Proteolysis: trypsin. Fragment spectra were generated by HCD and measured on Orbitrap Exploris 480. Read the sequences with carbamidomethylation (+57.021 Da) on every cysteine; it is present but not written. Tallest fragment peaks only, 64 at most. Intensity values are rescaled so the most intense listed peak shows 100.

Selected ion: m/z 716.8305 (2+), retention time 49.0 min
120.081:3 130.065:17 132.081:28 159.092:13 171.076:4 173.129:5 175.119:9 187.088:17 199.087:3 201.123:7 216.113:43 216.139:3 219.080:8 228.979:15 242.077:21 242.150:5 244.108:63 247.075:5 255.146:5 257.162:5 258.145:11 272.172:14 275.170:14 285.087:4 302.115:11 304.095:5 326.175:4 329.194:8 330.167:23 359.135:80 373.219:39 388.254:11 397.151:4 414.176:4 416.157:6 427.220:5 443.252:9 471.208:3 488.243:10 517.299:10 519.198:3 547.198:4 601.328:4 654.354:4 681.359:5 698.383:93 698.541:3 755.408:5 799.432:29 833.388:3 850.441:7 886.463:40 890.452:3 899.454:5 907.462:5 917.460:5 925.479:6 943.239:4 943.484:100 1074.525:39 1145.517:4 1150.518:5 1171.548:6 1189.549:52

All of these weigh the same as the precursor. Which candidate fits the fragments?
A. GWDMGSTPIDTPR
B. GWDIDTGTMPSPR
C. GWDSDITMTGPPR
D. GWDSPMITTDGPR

GWDMGSTPIDTPR, choice A.

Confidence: secure
Fragment annotation: 159.092 = immonium W; 175.119 = y1+; 216.113 = a2+; 219.080 = internal-DM-CO; 244.108 = b2+; 247.075 = internal-DM; 255.146 = y2-NH3+; 272.172 = y2+; 302.115 = internal-WD; 304.095 = internal-DMG; 330.167 = internal-IDT; 359.135 = b3+; 373.219 = y3+; 427.220 = internal-TPID; 488.243 = y4+; 547.198 = b5+; 601.328 = y5+; 681.359 = y6-NH3+; 698.383 = y6+; 799.432 = y7+; 886.463 = y8+; 925.479 = y9-H2O+; 943.484 = y9+; 1074.525 = y10+; 1171.548 = y11-H2O+; 1189.549 = y11+